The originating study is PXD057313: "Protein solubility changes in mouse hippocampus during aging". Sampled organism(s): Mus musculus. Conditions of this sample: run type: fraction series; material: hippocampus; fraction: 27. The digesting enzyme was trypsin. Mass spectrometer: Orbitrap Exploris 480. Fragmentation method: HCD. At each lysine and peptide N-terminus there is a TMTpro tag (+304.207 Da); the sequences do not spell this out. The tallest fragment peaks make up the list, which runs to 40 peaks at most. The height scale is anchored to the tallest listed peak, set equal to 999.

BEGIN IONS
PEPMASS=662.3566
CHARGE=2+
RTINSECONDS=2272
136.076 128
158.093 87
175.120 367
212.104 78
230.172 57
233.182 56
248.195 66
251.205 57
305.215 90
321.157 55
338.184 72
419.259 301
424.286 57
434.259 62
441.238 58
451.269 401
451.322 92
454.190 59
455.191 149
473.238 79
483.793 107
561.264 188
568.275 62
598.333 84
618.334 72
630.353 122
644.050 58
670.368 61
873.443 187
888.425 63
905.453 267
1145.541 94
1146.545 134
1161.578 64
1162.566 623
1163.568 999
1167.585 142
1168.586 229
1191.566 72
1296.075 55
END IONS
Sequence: NPNQDIYR (98%)
Mods: only the fixed ones; Monoisotopic mass: 1322.6904 Da; Matched intensity: 39%; Bonds covered: 5 of 7; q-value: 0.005; Order not shown by the fragments: P2-N3, Q4-D5
Explained peaks:
y3: 451.269
y1: 175.120
b1: 419.259
y7: 905.453
b5: 873.443
int(PNQD): 455.191
imm. Y: 136.076
b3: 630.353
whole tag: 305.215
y1-NH3: 158.093
y2: 338.184
y7-NH3: 888.425
int(PNQDI): 568.275
y2-NH3: 321.157